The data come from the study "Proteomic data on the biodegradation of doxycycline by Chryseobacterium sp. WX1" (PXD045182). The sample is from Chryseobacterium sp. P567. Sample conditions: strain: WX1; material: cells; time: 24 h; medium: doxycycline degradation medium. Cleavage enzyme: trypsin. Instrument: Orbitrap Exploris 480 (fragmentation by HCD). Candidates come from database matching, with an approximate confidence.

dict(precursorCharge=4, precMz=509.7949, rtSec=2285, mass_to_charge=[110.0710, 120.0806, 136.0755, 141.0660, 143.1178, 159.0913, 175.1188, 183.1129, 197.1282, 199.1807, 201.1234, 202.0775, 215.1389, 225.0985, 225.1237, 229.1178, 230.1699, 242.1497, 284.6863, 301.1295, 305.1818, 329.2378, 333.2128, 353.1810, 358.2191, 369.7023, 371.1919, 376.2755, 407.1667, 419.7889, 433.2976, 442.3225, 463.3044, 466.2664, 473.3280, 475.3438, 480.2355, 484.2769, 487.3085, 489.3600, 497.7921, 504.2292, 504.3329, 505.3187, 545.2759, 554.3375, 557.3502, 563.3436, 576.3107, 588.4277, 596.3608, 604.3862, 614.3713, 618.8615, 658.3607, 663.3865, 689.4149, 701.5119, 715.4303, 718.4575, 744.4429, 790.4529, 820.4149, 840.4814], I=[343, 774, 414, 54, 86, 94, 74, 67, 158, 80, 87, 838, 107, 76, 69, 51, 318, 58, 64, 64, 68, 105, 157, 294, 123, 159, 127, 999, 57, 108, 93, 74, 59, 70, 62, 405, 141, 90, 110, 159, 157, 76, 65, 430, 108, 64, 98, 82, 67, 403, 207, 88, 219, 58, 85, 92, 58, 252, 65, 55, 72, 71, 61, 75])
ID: ELQLINAEEASHLIVK(+229.16)
How sure: 99%
Chemical formula: C88[13C]4H155N22[15N]O28
Theoretical neutral mass: 2035.1516 Da
Precursor error: -0.6 ppm
Bond coverage: 10 of 15
Measured neutral mass: 2035.150 Da
Stretches of unproven order: E1-Q3, I5-N6, A7-E8, E9-A10
Marked peaks:
mz,ion
376.28,y1
475.34,y2
588.43,y3
110.07,immonium H
230.17,tag ion
353.18,b3-18
701.51,y4
371.19,b3
419.79,y5(2+)
215.14,a2
663.39,y10(2+)
484.28,b4
563.34,y8(2+)
466.27,b4-18
225.12,b2-18
554.34,y8-18(2+)
463.30,y6(2+)
618.86,y9-18(2+)